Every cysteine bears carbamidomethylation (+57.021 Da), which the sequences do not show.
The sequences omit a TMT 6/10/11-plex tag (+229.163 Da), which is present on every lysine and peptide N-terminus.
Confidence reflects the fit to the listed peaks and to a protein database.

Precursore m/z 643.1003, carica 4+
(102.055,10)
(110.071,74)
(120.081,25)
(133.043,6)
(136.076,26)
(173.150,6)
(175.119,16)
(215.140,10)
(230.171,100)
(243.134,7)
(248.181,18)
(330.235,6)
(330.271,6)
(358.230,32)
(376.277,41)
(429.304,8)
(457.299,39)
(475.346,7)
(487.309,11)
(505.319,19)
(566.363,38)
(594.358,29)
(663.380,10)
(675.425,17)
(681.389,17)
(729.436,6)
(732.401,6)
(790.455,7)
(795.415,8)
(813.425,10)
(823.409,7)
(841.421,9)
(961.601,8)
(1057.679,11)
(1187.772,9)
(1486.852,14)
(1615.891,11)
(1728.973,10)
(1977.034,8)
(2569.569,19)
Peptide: QVHSCLEGLREQLDGLEK, very high, 99%
Mods: only the fixed ones; Molecular formula: C104[13C]8H187N29[15N]2O35S; Monoisotopic mass: 2568.3736 Da; Precursor error: -0.6 ppm; Matched intensity: 75%; Bonds covered: 11 of 17; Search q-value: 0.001; Order not shown by the fragments: G8-L13, G15-L16
Fragment annotation:
y1 +K 376.277
y2 +E 505.319
y4 +GL 675.425
y5 +D 790.455
y11 1486.852
y12 +E 1615.891
y13 +L 1728.973
b1 +Q 358.230
b2 +V 457.299
b3 +H 594.358
b4 +S 681.389
b5 +C 841.421
y2-H2O 487.309
b4-H2O 663.380
b5-H2O 823.409
a1 330.235
a2 429.304
a3 566.363
a5 813.425
internal LE-CO 215.140
internal LE 243.134
imm(E) 102.055
imm(H) 110.071
imm(C(cam)) 133.043
cleaved tag 230.171

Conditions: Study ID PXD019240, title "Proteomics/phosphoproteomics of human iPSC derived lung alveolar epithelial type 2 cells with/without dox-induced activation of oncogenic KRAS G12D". organism=Homo sapiens. Sample conditions: strain: iPSC line with NKX2-1 GFP and SFTPC tdTomato reporters; material: iPSC-derived alveolar epithelial type 2 cells; genotype: doxycycline-inducible KRAS G12D in AAVS1; extract: whole proteome; tmt mix: doxycycline vs vehicle. Digested with trypsin. The instrument in this experiment was Q Exactive HF-X. Peaks come from MaxQuant's processed lists, in which most multiply charged fragments are given as 1+.